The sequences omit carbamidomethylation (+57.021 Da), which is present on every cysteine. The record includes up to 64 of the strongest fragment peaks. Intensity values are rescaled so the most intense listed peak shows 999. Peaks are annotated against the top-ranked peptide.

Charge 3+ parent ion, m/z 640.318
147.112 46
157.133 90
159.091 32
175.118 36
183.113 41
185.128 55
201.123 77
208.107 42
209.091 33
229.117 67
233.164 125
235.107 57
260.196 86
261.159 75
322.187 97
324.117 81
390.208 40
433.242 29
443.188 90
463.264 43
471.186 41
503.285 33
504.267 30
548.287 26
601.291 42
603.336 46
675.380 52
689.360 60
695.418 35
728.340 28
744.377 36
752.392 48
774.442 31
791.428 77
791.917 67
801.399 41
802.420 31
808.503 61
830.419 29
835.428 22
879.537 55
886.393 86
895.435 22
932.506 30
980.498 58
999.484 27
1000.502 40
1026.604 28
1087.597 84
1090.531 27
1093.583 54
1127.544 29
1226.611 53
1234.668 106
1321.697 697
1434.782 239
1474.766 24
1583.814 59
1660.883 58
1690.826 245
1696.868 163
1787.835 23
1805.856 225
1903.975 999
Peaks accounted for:
y1 147.112
y2 260.196
y4 504.267
y5 603.336
y9 1090.531
y12 1474.766
y14 1690.826
y15 1805.856
b2 229.117
y15-H2O 1787.835
a2 201.123
Call: LDSELRN[Deamidated]MQDLVEDLK (85%); else LDSELRNMQ[Deamidated]DLVEDLK (10%)
Modifications: deamidation on N7
Formula: C80H135N21O31S
Calculated mass: 1917.9354 Da
Matched intensity: 16%
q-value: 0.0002
Observed mass: 1917.932 Da

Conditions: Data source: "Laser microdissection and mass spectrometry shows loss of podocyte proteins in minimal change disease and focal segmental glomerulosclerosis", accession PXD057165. Organism: Homo sapiens. Observational proteomic study comparing podocyte proteins in laser-microdissected glomeruli from kidney biopsies of adults with minimal change disease and primary focal segmental glomerulosclerosis against membranous nephropathy (proteinuric control) and time-zero kidney transplant biopsies (nonproteinuric control). Each case was processed and analysed separately by label-free LC-MS/MS. Conditions of this sample: material: kidney glomeruli (laser-microdissected, FFPE biopsy); clinical group: control (time zero kidney transplant). Digestion protease: trypsin. Measurements were performed with Q Exactive as the instrument.